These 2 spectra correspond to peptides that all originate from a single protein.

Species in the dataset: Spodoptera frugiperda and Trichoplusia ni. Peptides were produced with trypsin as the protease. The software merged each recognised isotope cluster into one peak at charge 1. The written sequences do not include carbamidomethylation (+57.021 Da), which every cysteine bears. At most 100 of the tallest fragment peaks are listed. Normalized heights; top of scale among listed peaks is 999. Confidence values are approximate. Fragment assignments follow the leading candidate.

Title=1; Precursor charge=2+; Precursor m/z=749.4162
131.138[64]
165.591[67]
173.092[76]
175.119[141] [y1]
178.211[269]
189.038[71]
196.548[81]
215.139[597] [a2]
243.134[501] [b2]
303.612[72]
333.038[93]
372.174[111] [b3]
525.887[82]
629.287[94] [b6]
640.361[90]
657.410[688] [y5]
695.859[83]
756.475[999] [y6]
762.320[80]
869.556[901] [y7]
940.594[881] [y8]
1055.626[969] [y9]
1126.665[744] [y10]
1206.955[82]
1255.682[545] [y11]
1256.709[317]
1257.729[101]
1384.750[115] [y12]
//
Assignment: LEEADALVQQLLR, firm, 99%

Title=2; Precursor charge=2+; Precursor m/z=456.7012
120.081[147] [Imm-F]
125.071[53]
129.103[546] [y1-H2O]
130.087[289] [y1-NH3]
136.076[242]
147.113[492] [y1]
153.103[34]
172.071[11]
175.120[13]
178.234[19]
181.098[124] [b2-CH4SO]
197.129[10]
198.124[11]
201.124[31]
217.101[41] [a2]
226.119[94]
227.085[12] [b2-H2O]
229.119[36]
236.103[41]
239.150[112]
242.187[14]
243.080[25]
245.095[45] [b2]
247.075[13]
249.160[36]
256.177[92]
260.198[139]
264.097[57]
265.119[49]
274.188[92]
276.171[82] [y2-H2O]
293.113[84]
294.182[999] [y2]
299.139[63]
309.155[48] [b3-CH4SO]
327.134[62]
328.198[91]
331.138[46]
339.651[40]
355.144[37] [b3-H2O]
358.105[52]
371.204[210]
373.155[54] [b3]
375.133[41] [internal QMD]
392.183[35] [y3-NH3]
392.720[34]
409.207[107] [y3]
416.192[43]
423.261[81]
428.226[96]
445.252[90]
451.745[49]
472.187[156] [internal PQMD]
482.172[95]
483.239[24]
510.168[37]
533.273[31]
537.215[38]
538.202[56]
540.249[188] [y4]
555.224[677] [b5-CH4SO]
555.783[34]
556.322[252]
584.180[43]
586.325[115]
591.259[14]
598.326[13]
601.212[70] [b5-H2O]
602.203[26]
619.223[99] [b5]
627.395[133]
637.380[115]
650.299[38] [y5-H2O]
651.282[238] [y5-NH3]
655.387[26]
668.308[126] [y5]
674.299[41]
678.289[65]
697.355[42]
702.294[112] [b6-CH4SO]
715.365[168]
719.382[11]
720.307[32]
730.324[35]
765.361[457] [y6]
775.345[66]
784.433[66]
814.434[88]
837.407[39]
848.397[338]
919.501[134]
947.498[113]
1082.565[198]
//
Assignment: M(ox)PQMDFK, firm, 99%

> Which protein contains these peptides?
26S proteasome non-ATPase regulatory subunit 1 (LOC118267453, A0A2H1W0Q6, Spodoptera frugiperda).

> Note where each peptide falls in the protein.
LEEADALVQQLLR (563-575), MPQMDFK (801-807).

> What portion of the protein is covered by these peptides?
The peptides cover 20 of the 1001 residues, i.e. 2%.